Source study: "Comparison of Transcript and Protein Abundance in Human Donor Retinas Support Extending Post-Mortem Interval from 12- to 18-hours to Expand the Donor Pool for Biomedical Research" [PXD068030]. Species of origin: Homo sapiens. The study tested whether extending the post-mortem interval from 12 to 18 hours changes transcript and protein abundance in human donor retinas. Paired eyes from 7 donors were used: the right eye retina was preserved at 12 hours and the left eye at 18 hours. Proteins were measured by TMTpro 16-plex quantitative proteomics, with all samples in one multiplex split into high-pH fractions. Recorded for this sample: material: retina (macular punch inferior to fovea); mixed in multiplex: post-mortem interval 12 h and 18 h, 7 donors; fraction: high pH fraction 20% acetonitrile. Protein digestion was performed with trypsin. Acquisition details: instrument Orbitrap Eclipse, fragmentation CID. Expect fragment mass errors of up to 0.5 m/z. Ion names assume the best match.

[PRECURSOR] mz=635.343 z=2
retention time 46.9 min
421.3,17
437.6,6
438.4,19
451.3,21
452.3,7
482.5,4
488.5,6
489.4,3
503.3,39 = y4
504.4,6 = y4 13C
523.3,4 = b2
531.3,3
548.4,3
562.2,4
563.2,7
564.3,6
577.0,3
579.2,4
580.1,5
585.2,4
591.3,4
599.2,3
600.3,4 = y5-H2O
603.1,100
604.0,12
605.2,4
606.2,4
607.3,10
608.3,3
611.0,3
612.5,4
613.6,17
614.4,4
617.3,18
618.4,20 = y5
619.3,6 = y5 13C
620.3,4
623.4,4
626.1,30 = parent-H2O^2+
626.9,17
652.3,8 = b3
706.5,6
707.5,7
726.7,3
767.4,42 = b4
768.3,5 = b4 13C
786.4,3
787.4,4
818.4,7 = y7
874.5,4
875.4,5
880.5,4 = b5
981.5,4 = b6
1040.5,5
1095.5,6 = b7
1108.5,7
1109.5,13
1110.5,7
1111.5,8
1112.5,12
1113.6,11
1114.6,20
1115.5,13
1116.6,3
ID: [+304.2071]-FAEDLTNR
Match probability: 0.99
Matched intensity: 28%
Organism: Homo sapiens
Precursor neutral mass: 1268.671 Da
Residues the ladder does not order: none